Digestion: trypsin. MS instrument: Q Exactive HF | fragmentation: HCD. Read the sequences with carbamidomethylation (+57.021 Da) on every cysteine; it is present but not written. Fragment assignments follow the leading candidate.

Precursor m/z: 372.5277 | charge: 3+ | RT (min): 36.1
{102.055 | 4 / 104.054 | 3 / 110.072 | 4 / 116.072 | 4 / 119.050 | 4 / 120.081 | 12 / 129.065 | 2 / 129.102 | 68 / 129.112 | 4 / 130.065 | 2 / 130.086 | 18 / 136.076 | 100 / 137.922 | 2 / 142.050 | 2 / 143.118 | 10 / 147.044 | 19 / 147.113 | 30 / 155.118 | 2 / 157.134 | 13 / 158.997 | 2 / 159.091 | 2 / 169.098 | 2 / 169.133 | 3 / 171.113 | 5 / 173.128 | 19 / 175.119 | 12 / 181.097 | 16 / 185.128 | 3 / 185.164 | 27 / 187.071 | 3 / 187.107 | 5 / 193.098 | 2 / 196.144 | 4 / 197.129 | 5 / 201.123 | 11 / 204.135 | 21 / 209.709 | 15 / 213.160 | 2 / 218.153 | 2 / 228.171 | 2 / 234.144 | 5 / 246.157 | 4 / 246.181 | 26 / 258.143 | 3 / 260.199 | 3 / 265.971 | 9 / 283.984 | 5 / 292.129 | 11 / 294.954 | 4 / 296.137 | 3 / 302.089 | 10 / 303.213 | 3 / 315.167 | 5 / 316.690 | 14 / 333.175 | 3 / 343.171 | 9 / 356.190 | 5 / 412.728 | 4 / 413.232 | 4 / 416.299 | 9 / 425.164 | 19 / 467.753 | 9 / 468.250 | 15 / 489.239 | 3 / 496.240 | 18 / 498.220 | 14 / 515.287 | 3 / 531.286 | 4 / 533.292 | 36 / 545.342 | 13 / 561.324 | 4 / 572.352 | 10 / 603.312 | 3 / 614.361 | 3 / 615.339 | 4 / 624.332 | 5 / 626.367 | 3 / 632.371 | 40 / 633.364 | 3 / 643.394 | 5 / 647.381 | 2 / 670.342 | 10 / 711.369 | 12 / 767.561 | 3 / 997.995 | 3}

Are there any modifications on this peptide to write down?
Nope.

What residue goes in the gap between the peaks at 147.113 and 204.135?
Between the peaks lies a gap of 57.022, matching glycine (G), for which the residue mass is 57.021.

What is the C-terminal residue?
That is lysine (K).

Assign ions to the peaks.
immonium E = 102.055, y1-H2O = 129.102, y1-NH3 = 130.086, immonium Y = 136.076, y1 = 147.113, y2-NH3 = 187.107, y2 = 204.135, b2 = 292.129, y3-H2O = 315.167, y3 = 333.175, y6++ = 356.190, y7++ = 412.728, y7++ iso1 = 413.232, y8-H2O++ = 467.753, y8-NH3++ = 468.250, y4 = 496.240, b5-NH3 = 603.312, y5 = 624.332, y6 = 711.369

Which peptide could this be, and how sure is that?
YQLSKYEGK - 0.99

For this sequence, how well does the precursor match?
The computed m/z is 372.5292; the error is therefore -4.1 ppm.

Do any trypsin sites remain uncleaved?
1 found, after K5.